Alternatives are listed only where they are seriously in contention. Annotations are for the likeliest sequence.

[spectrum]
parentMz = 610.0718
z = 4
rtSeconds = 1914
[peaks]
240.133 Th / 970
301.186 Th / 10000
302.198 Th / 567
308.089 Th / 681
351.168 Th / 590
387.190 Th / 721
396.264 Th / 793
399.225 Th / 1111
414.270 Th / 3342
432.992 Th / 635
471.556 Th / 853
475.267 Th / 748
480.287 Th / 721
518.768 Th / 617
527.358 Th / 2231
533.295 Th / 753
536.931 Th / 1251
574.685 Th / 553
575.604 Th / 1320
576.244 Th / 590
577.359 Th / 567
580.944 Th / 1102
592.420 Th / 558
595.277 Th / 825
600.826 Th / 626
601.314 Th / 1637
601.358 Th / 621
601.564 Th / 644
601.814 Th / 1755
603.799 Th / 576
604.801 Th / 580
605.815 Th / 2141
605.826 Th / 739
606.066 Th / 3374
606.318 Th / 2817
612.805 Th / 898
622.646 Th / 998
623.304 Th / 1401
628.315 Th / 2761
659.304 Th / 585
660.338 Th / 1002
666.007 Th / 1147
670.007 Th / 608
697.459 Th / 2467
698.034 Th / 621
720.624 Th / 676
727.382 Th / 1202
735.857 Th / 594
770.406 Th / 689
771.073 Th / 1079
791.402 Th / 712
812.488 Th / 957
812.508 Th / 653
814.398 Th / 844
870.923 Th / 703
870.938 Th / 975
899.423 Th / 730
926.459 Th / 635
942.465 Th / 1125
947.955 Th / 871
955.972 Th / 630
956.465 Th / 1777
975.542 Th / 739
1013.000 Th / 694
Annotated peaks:
| m/z | ion |
|---|---|
| 301.186 | y3 +PGK |
| 414.270 | y4 +L |
| 527.358 | y5 +I |
| 697.459 | y7 +GI |
| 812.488 | y8 +D |
| 975.542 | y9 +Y |
| 727.382 | y18^3 |
| 770.406 | y19^3 +E |
| 387.190 | b3 +KEE |
| 603.799 | b9^2 |
| 870.923 | b13^2 |
| 580.944 | b13^3 |
| 899.423 | b14^2 +G |
| 955.972 | b15^2 +I |
| 396.264 | y4-H2O |
| 240.133 | b2-H2O |
| 595.277 | b9-NH3^2 |
| 659.304 | b10-NH3^2 |
| 605.815 | prec-NH3^4 |
| 399.225 | internal DGII |
| 606.066 | prec-NH3^4 M+1 |
| 606.318 | prec-NH3^4 M+2 |
Call: KEEAMRWFQQKYDGIILPGK
Estimated confidence: almost certain, 99%
Formula: C112H173N29O30S; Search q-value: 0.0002; From protein: Large ribosomal subunit protein uL5 (Rpl11, Q9CXW4); Position in protein: 159-178; Measured neutral mass: 2436.258 Da; Stretches of unproven order: A4-Q9, Q10-K11, P18-K20

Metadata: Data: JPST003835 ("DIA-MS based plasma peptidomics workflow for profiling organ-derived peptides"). The material is from Mus musculus. The sample: material: pancreas; extract: endogenous peptide extract. Protease: none. Spectrometer: timsTOF HT.